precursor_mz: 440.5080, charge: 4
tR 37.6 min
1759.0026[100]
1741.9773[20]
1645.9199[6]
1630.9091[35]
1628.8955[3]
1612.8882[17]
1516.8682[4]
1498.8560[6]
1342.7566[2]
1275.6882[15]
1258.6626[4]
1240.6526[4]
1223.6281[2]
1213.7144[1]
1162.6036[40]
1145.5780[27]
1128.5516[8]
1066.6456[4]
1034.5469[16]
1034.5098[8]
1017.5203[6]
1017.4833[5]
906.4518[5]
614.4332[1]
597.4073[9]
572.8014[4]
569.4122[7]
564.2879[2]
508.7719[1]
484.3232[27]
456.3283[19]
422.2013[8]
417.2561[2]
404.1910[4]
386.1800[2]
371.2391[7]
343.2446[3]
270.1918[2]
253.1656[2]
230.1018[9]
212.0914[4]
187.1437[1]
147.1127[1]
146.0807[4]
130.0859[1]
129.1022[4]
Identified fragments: 129.1022 = y1-H2O, 130.0859 = y1-NH3, 147.1127 = y1, 253.1656 = b2-NH3, 270.1918 = b2, 343.2446 = a3, 371.2391 = b3, 417.2561 = y3, 456.3283 = a4, 484.3232 = b4, 508.7719 = y8-H2O++, 569.4122 = a5, 572.8014 = y9-H2O++, 597.4073 = b5, 1017.5203 = y8-NH3, 1034.5469 = y8, 1066.6456 = b9, 1145.5780 = y9-NH3, 1162.6036 = y9, 1213.7144 = b10, 1258.6626 = y10-NH3, 1275.6882 = y10, 1342.7566 = b11, 1498.8560 = b12, 1612.8882 = b13, 1628.8955 = y13-NH3, 1645.9199 = y13, 1759.0026 = precursor
What it could be:
- IRTLLQARNFERNK - 99%
Modified residues: none
Calculated monoisotopic mass: 1758.0013 Da
Bonds covered: 11 of 13
Protein: C-C chemokine receptor type 7 (CCR7, P32248)
Residues: 247-260

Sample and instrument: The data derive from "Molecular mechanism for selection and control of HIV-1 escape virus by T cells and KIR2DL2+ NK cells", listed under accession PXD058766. Species listed for the study: Homo sapiens and Human immunodeficiency virus 1. The workflow contained no protease digestion step. Mass spectrometer: Q Exactive HF.